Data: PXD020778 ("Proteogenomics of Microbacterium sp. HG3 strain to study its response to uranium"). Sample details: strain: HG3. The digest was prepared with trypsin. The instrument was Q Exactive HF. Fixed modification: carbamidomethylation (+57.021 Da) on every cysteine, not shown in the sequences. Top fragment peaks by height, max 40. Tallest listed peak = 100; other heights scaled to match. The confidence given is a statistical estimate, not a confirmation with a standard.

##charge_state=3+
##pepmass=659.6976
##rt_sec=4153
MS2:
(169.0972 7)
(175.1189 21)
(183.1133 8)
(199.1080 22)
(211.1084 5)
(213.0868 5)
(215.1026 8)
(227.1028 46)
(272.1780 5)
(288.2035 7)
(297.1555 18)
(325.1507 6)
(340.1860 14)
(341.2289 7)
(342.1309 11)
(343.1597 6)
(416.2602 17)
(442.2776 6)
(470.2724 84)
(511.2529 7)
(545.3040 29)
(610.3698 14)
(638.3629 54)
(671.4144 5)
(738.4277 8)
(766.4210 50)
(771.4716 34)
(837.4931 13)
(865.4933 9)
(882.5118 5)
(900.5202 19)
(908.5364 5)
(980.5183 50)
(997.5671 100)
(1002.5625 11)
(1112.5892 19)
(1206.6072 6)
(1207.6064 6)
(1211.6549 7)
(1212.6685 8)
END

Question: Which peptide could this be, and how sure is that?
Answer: RLAEPAQVDPELLEQLR
Posterior probability: 99%
Runners-up: none

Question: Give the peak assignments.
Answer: y1 (175.1189), y2 (288.2035), y3 (416.2602), y4 (545.3040), y6 (771.4716), y7 (900.5202), y8 (997.5671), y9 (1112.5892), y10 (1211.6549), b3 (341.2289), b4 (470.2724), b6 (638.3629), b7 (766.4210), b8 (865.4933), b9 (980.5183), b11 (1206.6072), y7-H2O (882.5118), a4 (442.2776), a6 (610.3698), a7 (738.4277), a8 (837.4931), internal PA (169.0972), internal EP-CO (199.1080), internal DP (213.0868), internal VD (215.1026), internal EP (227.1028), internal PAQ (297.1555), internal PEL (340.1860), internal DPE (342.1309), internal QVD (343.1597), internal PAQVD (511.2529), b11 iso1 (1207.6064), y10 iso1 (1212.6685)

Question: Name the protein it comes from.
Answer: Iron dependent repressor, metal binding and dimerization domain protein (PWF71_12635, A0AAJ5SHW0, Microbacterium maritypicum), residues 170 to 186; it is shared, with other genes numbering 1.

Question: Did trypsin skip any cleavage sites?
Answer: 1 skipped, after R1.